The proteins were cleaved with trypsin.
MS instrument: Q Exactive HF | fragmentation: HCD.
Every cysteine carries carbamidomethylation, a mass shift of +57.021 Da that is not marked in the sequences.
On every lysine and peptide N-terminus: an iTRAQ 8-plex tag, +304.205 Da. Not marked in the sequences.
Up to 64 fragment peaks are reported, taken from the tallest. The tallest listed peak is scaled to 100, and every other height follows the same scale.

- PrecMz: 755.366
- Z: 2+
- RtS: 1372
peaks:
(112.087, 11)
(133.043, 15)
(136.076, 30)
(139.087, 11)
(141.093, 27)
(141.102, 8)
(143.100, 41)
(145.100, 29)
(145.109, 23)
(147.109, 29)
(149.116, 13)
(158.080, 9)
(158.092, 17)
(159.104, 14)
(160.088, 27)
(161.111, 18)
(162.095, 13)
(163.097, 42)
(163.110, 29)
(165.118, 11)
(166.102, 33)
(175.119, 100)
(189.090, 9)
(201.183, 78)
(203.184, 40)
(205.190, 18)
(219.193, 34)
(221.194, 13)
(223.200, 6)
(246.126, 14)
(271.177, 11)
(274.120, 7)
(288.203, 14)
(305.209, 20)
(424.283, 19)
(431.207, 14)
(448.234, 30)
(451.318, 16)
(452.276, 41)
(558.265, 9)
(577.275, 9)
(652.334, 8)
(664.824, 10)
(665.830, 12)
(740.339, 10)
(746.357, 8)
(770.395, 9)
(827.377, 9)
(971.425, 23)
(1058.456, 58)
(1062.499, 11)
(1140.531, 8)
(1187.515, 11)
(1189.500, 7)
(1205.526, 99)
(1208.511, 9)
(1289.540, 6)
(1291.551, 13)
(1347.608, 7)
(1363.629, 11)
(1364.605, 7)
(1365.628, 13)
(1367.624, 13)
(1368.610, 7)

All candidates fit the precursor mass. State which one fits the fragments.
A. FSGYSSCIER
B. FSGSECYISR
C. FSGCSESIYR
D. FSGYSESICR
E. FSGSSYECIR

Option E.

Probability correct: 0.99
Assigned peaks:
m/z 112.087: imm R-NH3
m/z 133.043: imm C(cam)
m/z 136.076: imm Y
m/z 158.092: y1-NH3
m/z 175.119: y1
m/z 271.177: y2-NH3
m/z 288.203: y2
m/z 424.283: a1
m/z 431.207: y3-NH3
m/z 448.234: y3
m/z 452.276: b1
m/z 577.275: y4
m/z 740.339: y5
m/z 746.357: p-H2O++
m/z 770.395: b5
m/z 827.377: y6
m/z 971.425: y8
m/z 1058.456: y9
m/z 1062.499: b7